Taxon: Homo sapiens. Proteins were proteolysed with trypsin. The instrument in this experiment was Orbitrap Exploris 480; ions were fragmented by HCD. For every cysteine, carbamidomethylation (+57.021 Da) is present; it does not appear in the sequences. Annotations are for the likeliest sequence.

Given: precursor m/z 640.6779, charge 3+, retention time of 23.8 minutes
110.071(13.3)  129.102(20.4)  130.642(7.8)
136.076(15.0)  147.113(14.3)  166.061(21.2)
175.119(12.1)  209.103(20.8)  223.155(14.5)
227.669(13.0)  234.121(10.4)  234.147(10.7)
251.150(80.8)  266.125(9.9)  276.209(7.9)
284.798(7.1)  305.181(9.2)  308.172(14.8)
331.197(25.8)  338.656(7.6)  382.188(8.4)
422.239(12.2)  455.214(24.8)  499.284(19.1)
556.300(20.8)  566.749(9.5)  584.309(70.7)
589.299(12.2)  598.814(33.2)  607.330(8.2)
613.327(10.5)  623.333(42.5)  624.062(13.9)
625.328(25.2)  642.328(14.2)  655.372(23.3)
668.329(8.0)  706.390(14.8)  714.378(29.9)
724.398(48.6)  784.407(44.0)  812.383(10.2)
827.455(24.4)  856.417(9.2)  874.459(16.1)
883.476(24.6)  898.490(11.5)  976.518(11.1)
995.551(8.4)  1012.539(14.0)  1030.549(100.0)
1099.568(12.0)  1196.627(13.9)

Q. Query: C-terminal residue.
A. Lysine, K.

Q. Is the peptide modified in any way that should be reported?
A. Modifications to report: none.

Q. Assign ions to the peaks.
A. y(1) +K 147.113, y(2) +S 234.147, y(3) +P 331.197, y(5) +PA 499.284, y(6) +N 613.327, y(7) +T 714.378, y(8) +L 827.455, y(9) +A 898.490, y(10) +N 1012.539, y(11) +S 1099.568, y(12) +P 1196.627, y(12)²⁺ 598.814, b(7) 625.328, b(8) +V 724.398, y(1)-H2O 129.102, b(8)-H2O 706.390, int PPGAV 422.239

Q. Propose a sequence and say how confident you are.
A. SSKPPGAVPSNALTNPAPSK - firm, 99%